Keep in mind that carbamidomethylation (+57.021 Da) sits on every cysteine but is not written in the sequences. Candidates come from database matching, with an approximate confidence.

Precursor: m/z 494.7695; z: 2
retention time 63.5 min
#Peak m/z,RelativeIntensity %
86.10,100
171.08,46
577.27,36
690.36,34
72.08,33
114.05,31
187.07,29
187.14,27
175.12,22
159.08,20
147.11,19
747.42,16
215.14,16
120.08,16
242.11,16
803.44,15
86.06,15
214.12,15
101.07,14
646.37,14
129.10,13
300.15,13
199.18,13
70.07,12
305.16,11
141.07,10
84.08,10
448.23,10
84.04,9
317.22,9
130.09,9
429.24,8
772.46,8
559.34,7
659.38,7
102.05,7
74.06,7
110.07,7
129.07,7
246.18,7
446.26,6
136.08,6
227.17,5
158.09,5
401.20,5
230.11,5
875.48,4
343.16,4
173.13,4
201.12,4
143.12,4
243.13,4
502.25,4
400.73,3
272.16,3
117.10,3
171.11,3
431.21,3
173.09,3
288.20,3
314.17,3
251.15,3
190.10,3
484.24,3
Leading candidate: (ac)-AGATSLEAVK
Probability correct: 0.99
Formula: C42H73N11O16 | Monoisotopic mass: 987.5237 Da | Precursor mass error: +0.8 ppm | Share of listed intensity explained: 59% | Measured neutral mass: 987.524 Da | Order taken from the database: none
Annotation:
147.11  y1
246.18  y2
317.22  y3
446.26  y4
559.34  y5
646.37  y6
747.42  y7
875.48  y9
114.05  b1
171.08  b2
242.11  b3
343.16  b4
129.10  y1-H2O
130.09  y1-NH3
400.73  y8-H2O++
86.06  a1
214.12  a3
101.07  internal-GA-CO
129.07  internal-GA
143.12  internal-AV-CO
171.11  internal-AV
173.09  internal-AT
173.13  internal-SL-CO
201.12  internal-SL
215.14  internal-LE-CO
230.11  internal-GAT
243.13  internal-LE
314.17  internal-LEA
401.20  internal-SLEA
431.21  internal-TSLE
72.08  V immonium
74.06  T immonium
84.04  E-H2O immonium
84.08  K-NH3 immonium
86.10  L/I immonium
102.05  E immonium
Apparently also in the isolation window: GELLECIR [z=2] - y1 175.12, b2 187.07, y2 288.20, b3 300.15, y3 448.23, y4 577.27, y5 690.36, y6 803.44

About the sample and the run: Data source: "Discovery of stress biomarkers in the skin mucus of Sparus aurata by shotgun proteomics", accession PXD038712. Derived from Sparus aurata. Proteins were proteolysed with trypsin. Instrument for these spectra: Q Exactive.